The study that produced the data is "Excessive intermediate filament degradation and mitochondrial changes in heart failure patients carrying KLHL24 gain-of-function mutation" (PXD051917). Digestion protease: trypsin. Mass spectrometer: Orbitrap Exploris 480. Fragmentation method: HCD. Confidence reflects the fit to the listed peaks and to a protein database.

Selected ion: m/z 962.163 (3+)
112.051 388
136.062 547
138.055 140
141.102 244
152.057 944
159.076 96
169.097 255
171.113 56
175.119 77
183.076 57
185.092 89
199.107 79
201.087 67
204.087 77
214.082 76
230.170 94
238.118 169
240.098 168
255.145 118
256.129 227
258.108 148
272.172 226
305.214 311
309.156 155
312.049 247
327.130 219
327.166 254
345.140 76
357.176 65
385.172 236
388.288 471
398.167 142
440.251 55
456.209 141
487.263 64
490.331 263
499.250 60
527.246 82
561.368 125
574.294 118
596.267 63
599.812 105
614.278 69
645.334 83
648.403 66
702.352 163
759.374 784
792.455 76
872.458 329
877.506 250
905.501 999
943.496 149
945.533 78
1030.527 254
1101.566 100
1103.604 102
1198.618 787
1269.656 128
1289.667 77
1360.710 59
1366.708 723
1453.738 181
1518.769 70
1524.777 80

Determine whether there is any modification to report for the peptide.
Yes, list acetylation on the N-terminus and a TMTpro tag on K7.

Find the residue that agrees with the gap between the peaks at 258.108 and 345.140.
The spacing of 87.032 matches serine (S), whose residue mass is 87.032.

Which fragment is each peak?
  175.12 y1
  272.17 y2
  487.26 y4
  574.29 y5
  645.33 y6
  702.35 y7
  759.37 y8
  872.46 y9
  943.50 y10
  1030.53 y11
  1101.57 y12
  1198.62 y13
  599.81 y13^2
  1269.66 y14
  1366.71 y15
  1453.74 y16
  1524.78 y17
  201.09 b2
  258.11 b3
  345.14 b4
  905.50 b7
  1103.60 b9
  1289.67 b11
  1360.71 b12
  1518.77 b14
  255.15 y2-NH3
  183.08 b2-H2O
  240.10 b3-H2O
  327.13 b4-H2O
  398.17 b5-H2O
  877.51 a7
  141.10 internal-PA-CO
  159.08 internal-SA
  169.10 internal-PA
  171.11 internal-IG
  185.09 internal-SP
  199.11 internal-PT
  238.12 internal-PTG-H2O
  256.13 internal-PTG
  327.17 internal-AASP
  385.17 internal-PTGE
  440.25 internal-PASAI
  456.21 internal-PTGEA
  490.33 internal-GK[+304.2071]
  527.25 internal-PTGEAA
  561.37 internal-AGK[+304.2071]
  648.40 internal-SAGK[+304.2071]
  305.21 cleaved tag

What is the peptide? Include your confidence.
[+42.0106]-ASGSAGK[+304.2071]PTGEAASPAPASAIGGASSQPR (prob. 0.99)

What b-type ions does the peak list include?
b2, b3, b4, b7, b9, b11, b12 and b14.